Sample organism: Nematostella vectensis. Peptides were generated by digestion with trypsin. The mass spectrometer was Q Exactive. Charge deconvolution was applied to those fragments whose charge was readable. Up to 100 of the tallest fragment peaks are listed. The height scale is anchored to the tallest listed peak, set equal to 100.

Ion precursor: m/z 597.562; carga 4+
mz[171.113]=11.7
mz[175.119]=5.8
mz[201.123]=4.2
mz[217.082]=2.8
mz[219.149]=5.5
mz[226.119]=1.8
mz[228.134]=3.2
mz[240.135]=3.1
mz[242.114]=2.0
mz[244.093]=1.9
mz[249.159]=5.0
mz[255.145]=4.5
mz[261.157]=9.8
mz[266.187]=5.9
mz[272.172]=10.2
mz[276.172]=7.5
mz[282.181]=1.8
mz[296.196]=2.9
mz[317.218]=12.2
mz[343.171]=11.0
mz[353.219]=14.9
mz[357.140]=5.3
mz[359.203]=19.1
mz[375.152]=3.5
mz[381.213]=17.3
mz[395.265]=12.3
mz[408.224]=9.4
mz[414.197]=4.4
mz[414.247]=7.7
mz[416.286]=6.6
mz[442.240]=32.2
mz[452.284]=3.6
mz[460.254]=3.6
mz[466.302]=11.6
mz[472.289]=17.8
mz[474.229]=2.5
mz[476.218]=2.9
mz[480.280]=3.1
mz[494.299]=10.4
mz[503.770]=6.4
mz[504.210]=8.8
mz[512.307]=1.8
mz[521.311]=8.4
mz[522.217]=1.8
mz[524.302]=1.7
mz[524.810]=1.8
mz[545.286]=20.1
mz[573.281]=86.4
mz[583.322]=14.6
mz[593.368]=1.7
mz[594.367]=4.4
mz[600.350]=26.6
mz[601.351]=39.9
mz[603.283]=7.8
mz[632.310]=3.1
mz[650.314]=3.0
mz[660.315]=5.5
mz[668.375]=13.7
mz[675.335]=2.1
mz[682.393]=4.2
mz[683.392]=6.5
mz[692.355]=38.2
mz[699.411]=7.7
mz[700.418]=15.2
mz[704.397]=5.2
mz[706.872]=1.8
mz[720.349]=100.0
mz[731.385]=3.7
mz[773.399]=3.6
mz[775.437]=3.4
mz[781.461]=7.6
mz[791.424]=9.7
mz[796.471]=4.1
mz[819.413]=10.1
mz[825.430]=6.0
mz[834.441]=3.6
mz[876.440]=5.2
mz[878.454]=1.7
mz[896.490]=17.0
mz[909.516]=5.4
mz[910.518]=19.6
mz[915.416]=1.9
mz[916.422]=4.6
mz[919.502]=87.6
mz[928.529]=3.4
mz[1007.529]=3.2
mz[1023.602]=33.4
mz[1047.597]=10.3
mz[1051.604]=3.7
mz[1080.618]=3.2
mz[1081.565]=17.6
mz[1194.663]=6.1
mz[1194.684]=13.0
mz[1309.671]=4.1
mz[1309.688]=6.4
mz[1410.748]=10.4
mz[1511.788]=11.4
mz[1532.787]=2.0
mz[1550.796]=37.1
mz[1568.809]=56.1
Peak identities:
int. GI 171.113
int. TD 217.082
int. FK 276.172
y3 317.218
b3 343.171
int. GTTD 375.152
a4 414.247
y4 416.286
b4 442.240
y8²⁺ 460.254
y9²⁺ 524.302
a5 545.286
b5 573.281
int. PGYWVG 660.315
a6 692.355
b6 720.349
a7 791.424
b7 819.413
y15-H2O²⁺ 825.430
y15²⁺ 834.441
b8 876.440
y8 919.502
y9 1047.597
y10 1194.663
y11 1309.688
y12 1410.748
y13 1511.788
y14-H2O 1550.796
y14 1568.809
Sequence: RGEVMFVGTTDFKPGYWVGIK
Certainty: firm
Bonds covered: 13 of 20 | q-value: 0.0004 | Protein match: CAP-Gly domain-containing protein (NEMVEDRAFT_v1g186704, A7S7S7) | Location: 175-195